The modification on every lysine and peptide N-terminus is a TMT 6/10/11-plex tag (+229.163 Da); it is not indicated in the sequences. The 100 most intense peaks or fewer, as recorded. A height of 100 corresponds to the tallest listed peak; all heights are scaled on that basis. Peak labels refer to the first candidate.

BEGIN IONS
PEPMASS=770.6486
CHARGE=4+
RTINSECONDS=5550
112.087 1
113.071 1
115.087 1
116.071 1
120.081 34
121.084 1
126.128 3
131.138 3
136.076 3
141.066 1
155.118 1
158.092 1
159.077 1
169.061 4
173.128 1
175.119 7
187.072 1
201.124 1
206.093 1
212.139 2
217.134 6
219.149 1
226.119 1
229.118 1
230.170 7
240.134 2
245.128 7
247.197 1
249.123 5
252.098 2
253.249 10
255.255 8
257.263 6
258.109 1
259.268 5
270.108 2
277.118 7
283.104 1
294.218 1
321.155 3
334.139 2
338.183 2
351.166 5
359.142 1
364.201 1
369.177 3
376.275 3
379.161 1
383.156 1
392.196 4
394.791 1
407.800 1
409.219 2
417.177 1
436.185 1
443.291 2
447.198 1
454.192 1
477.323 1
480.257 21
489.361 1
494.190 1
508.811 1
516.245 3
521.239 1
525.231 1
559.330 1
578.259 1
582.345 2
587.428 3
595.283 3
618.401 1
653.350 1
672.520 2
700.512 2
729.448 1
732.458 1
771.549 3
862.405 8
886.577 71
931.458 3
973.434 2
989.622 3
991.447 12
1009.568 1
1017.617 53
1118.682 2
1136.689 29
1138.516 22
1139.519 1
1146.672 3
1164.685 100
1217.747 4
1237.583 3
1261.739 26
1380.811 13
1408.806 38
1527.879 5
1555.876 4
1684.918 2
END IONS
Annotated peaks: 112.087 = imm. R-17, 120.081 = imm. F, 121.084 = imm. F iso1, 126.128 = tag reporter, 131.138 = tag reporter, 136.076 = imm. Y, 141.066 = int(GT-18), 158.092 = y1-17, 159.077 = int(GT), 173.128 = int(TV-28), 175.119 = y1, 187.072 = int(AD), 201.124 = int(TV), 217.134 = int(FP-28), 229.118 = int(ID), 230.170 = cleaved tag, 245.128 = int(FP), 249.123 = int(FE-28), 258.109 = int(DAA), 277.118 = int(FE), 294.218 = b1(2+), 321.155 = y2-17, 334.139 = int(FEG), 338.183 = y2, 383.156 = int(N[-17.0265]GID), 392.196 = y3-17, 409.219 = y3, 480.257 = y4, 521.239 = int(PFFE), 578.259 = y5-17, 587.428 = b1, 595.283 = y5, 672.520 = a2, 700.512 = b2, 862.405 = y8, 886.577 = b4, 973.434 = y9-18, 989.622 = a5, 991.447 = y9, 1017.617 = b5, 1136.689 = a6, 1138.516 = y10, 1139.519 = y10 iso1, 1146.672 = b6-18, 1164.685 = b6, 1237.583 = y11, 1261.739 = b7, 1380.811 = a8, 1408.806 = b8, 1527.879 = a9, 1555.876 = b9, 1684.918 = b10
Call: KIADMFPFFEGTVFEN[-17.0265]GIDAAYR (moderate, 70%)
Precursor neutral mass: 3078.565 Da

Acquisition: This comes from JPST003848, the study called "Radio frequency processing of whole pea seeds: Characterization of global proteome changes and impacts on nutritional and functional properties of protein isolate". Species: Lathyrus oleraceus subsp. oleraceus. Sample details: material: seed protein isolate. Proteolysis: trypsin. Acquisition was done on Q Exactive.